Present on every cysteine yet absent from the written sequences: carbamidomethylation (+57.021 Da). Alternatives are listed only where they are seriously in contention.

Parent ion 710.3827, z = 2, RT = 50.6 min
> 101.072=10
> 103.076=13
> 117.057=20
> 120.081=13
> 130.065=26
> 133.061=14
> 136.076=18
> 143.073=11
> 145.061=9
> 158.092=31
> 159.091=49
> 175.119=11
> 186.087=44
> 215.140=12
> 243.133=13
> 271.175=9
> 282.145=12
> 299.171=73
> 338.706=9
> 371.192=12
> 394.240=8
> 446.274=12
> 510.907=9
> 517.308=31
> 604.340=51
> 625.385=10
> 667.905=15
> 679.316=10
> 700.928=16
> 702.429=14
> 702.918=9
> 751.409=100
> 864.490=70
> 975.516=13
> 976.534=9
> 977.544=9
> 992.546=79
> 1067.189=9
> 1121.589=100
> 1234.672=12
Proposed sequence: NALEQLFSAGTLR
Match probability: 0.99
Other possibilities: none found
Chemical formula: C62H102N18O20
Calculated monoisotopic mass: 1418.7518 Da
Precursor error: -0.7 ppm
Share of listed intensity explained: 71%
Cleavages seen: 9 of 12
Neutral mass: 1418.751 Da
Order taken from the database: N1-A2, G10-L12
Fragment annotation:
101.07 immonium Q
120.08 immonium F
158.09 a2
175.12 y1
186.09 b2
215.14 TL internal
243.13 LE internal
271.18 a3
282.15 b3-17
299.17 b3
371.19 LEQ internal
446.27 y4
517.31 y5
604.34 y6
751.41 y7
864.49 y8
975.52 y9-17
992.55 y9
1121.59 y10
1234.67 y11

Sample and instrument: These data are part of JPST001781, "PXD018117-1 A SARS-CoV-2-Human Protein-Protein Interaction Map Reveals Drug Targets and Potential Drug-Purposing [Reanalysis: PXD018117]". Peptides were produced with trypsin as the protease. The measurements were made on Q Exactive Plus.